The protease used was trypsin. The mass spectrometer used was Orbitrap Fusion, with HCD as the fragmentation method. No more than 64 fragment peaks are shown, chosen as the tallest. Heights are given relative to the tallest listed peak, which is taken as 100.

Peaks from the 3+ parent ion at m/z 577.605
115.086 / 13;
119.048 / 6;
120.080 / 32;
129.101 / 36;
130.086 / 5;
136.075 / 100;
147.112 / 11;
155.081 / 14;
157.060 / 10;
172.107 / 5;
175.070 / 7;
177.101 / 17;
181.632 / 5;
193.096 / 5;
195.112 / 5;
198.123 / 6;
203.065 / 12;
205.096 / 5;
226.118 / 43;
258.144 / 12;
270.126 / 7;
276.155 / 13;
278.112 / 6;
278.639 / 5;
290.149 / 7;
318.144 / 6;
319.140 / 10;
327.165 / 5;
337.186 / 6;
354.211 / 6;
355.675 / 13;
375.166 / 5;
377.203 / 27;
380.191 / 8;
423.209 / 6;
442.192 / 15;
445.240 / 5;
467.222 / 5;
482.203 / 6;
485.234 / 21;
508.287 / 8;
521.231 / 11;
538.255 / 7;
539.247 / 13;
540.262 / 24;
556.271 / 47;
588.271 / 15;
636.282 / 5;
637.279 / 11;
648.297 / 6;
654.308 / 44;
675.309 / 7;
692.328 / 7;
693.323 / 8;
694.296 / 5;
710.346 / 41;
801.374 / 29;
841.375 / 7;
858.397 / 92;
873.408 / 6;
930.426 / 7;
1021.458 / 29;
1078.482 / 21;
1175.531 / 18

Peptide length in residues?
15 residues in total.

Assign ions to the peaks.
imm. F: 120.080
y1-H2O: 129.101
y1-NH3: 130.086
imm. Y: 136.075
y1: 147.112
int. PG: 155.081
a2: 175.070
int. GF-CO: 177.101
int. PQ-CO: 198.123
b2: 203.065
int. GF: 205.096
int. PQ: 226.118
y2-H2O: 258.144
b5-NH3 2+: 270.126
y2: 276.155
int. NY: 278.112
b5 2+: 278.639
int. PGY: 318.144
y5-NH3 2+: 319.140
b6 2+: 327.165
int. KPQ: 354.211
b7 2+: 355.675
int. PGYG: 375.166
y3: 377.203
int. PQPG: 380.191
int. YGFN: 482.203
b5-H2O: 538.255
b10 2+: 539.247
y4: 540.262
b5: 556.271
y10 2+: 588.271
y5-NH3: 637.279
y5: 654.308
b7-H2O: 692.328
b7-NH3: 693.323
b7: 710.346
y6: 801.374
y7-NH3: 841.375
y7: 858.397
b8: 873.408
b9: 930.426
y8: 1021.458
y9: 1078.482
y10: 1175.531

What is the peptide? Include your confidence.
SDKPQPGYGFNYTEK [secure, 99%]

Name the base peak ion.
At m/z 136.075 the ion is imm. Y, which denotes the immonium ion of tyrosine.

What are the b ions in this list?
b2, b5, b6, b7, b8, b9 and b10.

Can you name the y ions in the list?
y1, y2, y3, y4, y5, y6, y7, y8, y9 and y10.

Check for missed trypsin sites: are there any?
No missed cleavages.